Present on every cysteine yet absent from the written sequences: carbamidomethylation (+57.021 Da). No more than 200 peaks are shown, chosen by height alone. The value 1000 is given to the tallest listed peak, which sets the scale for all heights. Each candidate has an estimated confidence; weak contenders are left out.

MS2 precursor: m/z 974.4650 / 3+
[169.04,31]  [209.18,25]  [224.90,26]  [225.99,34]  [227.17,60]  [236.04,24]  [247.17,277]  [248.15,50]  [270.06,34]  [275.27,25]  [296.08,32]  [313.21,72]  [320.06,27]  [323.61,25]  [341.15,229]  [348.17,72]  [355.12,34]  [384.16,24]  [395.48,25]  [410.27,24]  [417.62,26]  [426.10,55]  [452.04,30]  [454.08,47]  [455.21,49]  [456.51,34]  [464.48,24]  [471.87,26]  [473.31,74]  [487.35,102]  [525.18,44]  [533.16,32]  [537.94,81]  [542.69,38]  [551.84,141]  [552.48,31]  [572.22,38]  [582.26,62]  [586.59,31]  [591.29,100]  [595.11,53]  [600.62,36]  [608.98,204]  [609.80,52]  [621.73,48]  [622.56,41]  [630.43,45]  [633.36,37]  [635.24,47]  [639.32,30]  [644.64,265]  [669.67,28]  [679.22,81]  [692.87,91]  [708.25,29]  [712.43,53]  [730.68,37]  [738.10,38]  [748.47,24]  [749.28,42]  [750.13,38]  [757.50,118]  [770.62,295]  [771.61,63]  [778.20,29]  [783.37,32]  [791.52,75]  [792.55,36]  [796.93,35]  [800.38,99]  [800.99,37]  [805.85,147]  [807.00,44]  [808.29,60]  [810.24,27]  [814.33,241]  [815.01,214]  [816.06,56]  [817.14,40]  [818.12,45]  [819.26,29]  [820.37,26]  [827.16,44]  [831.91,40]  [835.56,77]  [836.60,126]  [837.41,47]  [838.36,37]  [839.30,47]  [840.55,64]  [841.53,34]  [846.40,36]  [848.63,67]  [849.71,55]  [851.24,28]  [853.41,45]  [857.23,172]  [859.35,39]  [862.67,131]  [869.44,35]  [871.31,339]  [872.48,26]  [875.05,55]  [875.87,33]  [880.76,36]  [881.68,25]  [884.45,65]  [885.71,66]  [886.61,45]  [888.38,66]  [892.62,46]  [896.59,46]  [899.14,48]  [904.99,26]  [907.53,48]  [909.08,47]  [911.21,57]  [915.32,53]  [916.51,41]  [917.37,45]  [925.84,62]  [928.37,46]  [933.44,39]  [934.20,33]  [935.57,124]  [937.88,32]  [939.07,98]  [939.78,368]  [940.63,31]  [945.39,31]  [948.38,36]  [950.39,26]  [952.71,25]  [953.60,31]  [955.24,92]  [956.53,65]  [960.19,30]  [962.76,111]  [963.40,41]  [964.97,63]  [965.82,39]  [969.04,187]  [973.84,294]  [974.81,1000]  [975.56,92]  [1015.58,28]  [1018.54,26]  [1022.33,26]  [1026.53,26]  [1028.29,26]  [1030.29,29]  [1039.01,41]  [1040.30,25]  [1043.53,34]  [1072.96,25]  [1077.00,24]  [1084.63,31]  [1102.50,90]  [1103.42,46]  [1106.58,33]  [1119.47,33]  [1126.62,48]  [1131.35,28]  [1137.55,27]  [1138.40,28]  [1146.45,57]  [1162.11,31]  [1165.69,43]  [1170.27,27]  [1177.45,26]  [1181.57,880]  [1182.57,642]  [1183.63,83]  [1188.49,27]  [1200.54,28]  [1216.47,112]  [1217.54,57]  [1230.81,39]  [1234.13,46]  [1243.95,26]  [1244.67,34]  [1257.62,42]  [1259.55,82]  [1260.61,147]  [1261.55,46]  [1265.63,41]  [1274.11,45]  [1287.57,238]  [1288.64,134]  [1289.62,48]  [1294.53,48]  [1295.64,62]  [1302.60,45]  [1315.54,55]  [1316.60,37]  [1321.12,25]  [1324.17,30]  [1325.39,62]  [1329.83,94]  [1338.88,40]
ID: AASFRSSEHENAPENIPEAGRVHSTPM
Estimated probability: 0.99
Also possible: none
Modifications: none
Formula: C122H189N39O43S
Matched intensity: 32%
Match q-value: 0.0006
Protein match: PDZK1-interacting protein 1 (PDZK1IP1, A0A8D1PTS6)
Position in protein: 87-113
Order not shown by the fragments: A1-E8, P17-A19, G20-V22, H23-S24, P26-M27
Annotated peaks: 247.17: y2, 348.17: y3, 487.35: b9++, 551.84: b10++, 572.22: y5, 591.29: y11++, 608.98: b11++, 644.64: b12++ or y18-H2O+++, 692.87: b13++, 757.50: b14++, 805.85: b15-NH3++ or b15-H2O++, 814.33: b15++, 836.60: b8, 837.41: b8 M+1, 871.31: b16++, 884.45: y8, 1102.50: b10, 1103.42: b10 M+1, 1181.57: y11, 1182.57: y11 M+1, 1216.47: b11, 1217.54: b11 M+1, 1259.55: a12, 1287.57: b12, 1288.64: b12 M+1

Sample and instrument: The sample was sourced from Sus scrofa domesticus. Sample conditions: strain: Duroc; material: seminal plasma extracellular vesicles; method: nano-LC C18, Orbitrap Fusion Lumos, positive mode, data-dependent acquisition. Digest: trypsin. Fragmentation technique: HCD. Fragment m/z values are accurate only to about 0.5.